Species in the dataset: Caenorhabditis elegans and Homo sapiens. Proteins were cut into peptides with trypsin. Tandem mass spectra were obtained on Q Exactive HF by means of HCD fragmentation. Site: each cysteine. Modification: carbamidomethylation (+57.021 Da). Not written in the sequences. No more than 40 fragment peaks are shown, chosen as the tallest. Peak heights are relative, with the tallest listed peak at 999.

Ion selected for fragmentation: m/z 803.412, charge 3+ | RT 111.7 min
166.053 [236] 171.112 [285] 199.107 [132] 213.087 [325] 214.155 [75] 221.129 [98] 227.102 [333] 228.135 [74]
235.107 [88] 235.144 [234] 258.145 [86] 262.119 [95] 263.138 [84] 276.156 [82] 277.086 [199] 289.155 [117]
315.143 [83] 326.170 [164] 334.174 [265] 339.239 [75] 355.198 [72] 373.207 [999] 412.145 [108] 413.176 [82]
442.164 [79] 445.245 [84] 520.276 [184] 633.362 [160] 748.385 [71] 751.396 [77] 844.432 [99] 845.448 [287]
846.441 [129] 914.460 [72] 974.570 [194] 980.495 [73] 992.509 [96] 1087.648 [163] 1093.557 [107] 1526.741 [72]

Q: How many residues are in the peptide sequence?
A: It contains 21 residues.

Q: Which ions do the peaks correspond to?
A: 276.156 y2 | 373.207 y3 | 520.276 y4 | 633.362 y5 | 748.385 y6 | 845.448 y7 | 992.509 y8 | 1093.557 y9 | 1526.741 y13 | 171.112 b2 | 334.174 b3 | 258.145 y2-18 | 355.198 y3-18 | 199.107 int(PE-28) | 213.087 int(PD) | 227.102 int(PE) | 228.135 int(VQ) | 235.107 int(AY) | 235.144 int(YV-28) | 263.138 int(YV) | 326.170 int(PDL)

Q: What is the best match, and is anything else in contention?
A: VAYVQLAHGQTFTFPDLFPEK
Est. probability: 99%

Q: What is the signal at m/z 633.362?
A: m/z 633.362: y5, the last 5 residues (LFPEK), charge 1+.